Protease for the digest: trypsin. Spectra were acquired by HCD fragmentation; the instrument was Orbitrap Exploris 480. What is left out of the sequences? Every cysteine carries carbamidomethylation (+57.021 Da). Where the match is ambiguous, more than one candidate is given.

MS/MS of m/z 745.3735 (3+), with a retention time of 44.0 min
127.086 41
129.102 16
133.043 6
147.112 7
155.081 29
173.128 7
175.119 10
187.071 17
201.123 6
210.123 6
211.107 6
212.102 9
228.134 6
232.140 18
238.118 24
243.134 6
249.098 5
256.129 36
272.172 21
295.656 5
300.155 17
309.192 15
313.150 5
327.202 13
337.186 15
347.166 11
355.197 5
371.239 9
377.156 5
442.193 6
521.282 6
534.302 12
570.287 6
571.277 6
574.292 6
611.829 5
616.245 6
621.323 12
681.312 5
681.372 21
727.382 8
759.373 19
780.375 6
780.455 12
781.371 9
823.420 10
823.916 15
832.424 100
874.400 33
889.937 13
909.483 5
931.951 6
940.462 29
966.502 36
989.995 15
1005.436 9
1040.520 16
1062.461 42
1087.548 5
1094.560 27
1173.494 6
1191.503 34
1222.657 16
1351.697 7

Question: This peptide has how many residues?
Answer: A total of 20 residues.

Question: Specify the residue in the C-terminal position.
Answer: It is arginine (R).

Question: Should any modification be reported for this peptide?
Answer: None.

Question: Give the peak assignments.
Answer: 127.09 [a2]; 155.08 [b2]; 173.13 [internal TV-CO]; 175.12 [y1]; 201.12 [internal TV]; 212.10 [internal PN]; 228.13 [a3]; 238.12 [b3-H2O]; 256.13 [b3]; 272.17 [y2]; 313.15 [internal PNT]; 327.20 [a4]; 337.19 [b4-H2O]; 355.20 [b4]; 371.24 [y3]; 442.19 [internal PNTE]; 534.30 [y4]; 570.29 [internal PNTEK]; 571.28 [b6]; 611.83 [y10(2+)]; 681.37 [y5]; 823.42 [y14-H2O(2+)]; 823.92 [y14-NH3(2+)]; 832.42 [y14(2+)]; 889.94 [y15(2+)]; 909.48 [y7]; 931.95 [y16-NH3(2+)]; 940.46 [y16(2+)]; 966.50 [y8]; 990.00 [y17(2+)]; 1040.52 [y18(2+)]; 1094.56 [y9]; 1222.66 [y10]; 1351.70 [y11]

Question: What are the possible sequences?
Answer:
- GPTVTDPNTEKQGEVFYVPR (99%)
Likely also present: DAIEGMNGQDLDGR/2 at m/z 745.83, with 187.07 [b2]; 232.14 [y2]; 300.16 [b3]; 347.17 [y3]; 874.40 [y8]; 1005.44 [y9]; 1062.46 [y10]; 1191.50 [y11]